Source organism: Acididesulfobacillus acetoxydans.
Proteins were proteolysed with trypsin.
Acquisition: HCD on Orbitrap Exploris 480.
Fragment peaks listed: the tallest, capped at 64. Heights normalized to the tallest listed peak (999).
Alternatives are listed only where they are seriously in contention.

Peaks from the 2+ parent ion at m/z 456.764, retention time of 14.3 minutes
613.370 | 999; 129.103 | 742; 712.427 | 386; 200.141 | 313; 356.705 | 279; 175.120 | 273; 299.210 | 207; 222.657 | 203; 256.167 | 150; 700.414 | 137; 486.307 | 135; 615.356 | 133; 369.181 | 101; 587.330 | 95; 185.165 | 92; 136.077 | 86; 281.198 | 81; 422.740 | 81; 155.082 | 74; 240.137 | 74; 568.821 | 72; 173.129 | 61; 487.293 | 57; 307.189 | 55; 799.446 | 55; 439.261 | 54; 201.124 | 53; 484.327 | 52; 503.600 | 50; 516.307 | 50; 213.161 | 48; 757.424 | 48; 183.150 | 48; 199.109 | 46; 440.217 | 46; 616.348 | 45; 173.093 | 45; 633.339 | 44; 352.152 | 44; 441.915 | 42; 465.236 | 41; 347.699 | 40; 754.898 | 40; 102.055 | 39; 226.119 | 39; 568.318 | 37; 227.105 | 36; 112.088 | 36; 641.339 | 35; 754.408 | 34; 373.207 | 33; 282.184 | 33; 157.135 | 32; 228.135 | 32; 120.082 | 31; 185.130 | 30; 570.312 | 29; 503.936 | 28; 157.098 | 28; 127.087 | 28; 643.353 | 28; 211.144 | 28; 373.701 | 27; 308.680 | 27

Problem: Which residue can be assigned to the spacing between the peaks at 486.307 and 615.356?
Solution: The difference is 129.049, which corresponds to glutamate (E), residue mass 129.043.

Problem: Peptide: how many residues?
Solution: Its length is 8 residues.

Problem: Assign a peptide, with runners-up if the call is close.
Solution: ISPETLPR (very high)

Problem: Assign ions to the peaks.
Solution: 102.055 imm E; 112.088 imm R-NH3; 173.129 a2; 175.120 y1; 201.124 b2; 347.699 y6-H2O²⁺; 356.705 y6²⁺; 486.307 y4; 615.356 y5

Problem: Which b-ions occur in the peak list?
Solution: b2.

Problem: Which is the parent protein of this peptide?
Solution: Cytidylyltransferase (DEACI_2066, A0A8S0WI83), residues 280 to 287.

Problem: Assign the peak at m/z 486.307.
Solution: That peak, m/z 486.307, is y4: the last 4 residues (TLPR), charge 1+.

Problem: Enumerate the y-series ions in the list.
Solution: y1, y4, y5 and y6.